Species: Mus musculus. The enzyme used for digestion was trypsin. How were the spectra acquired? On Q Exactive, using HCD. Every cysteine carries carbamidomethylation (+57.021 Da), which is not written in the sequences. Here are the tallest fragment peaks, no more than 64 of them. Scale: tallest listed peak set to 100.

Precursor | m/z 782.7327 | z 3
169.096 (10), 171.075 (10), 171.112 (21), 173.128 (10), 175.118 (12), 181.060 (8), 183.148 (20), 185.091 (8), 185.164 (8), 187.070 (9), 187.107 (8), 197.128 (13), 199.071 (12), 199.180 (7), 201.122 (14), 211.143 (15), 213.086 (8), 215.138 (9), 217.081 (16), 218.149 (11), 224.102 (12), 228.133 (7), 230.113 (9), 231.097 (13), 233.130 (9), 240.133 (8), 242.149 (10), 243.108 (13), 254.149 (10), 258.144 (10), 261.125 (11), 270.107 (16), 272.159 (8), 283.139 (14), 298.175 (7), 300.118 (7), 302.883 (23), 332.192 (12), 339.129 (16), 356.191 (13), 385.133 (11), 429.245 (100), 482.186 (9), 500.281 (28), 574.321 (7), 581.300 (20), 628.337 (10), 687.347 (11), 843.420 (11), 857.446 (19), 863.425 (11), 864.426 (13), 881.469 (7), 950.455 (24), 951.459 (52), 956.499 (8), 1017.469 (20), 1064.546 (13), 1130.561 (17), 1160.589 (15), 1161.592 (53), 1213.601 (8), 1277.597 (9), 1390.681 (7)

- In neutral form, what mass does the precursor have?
  2345.176 Da = 3 × (m/z − 1.00728).

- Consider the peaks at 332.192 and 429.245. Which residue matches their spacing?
  With a residue mass of 97.053, proline (P) matches the gap of 97.053.

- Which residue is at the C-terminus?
  K (lysine).

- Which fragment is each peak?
  332.192 -> y3; 429.245 -> y4; 500.281 -> y5; 628.337 -> y6; 857.446 -> y8; 1017.469 -> y9; 1130.561 -> y10; 1277.597 -> y11; 1390.681 -> y12; 171.112 -> b2; 272.159 -> b3; 843.420 -> b8; 956.499 -> b9; 258.144 -> y2-NH3; 1213.601 -> y11-CH4SO; 864.426 -> y15-H2O²⁺; 254.149 -> b3-H2O; 283.139 -> int. PGQ; 356.191 -> int. INQ

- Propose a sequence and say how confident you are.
  1) AVTESINQLIM[Oxidation]LCTQQAPGQK | near certain

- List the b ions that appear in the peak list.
  b2, b3, b8 and b9.